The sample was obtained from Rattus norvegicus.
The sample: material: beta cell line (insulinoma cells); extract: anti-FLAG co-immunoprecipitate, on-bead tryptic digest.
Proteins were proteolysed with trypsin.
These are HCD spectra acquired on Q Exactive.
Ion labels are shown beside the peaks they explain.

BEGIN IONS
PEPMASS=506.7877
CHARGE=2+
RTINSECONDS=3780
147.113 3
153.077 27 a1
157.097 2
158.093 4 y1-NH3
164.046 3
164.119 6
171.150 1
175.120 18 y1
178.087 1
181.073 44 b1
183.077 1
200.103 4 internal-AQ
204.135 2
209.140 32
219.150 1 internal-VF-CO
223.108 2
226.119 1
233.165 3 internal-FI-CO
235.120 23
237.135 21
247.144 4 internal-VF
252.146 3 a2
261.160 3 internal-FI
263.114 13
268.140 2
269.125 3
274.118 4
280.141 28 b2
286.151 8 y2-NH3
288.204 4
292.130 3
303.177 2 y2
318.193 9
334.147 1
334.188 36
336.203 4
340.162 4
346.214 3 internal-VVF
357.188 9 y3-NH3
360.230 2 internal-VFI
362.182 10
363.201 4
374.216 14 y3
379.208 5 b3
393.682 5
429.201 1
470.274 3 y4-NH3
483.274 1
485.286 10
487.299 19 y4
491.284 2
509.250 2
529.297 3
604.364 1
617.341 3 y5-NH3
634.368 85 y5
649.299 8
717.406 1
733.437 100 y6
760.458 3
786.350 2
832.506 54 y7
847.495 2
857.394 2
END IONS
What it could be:
#1 (+43.01)-HVVFIAQR (confidence 0.90)
PTMs: carbamylation on the N-terminus
Elemental formula: C46H73N15O11
Error: -0.5 ppm
Share of listed intensity explained: 65%
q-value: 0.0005
Precursor neutral mass: 1011.561 Da
Order not fixed by the main ion series: none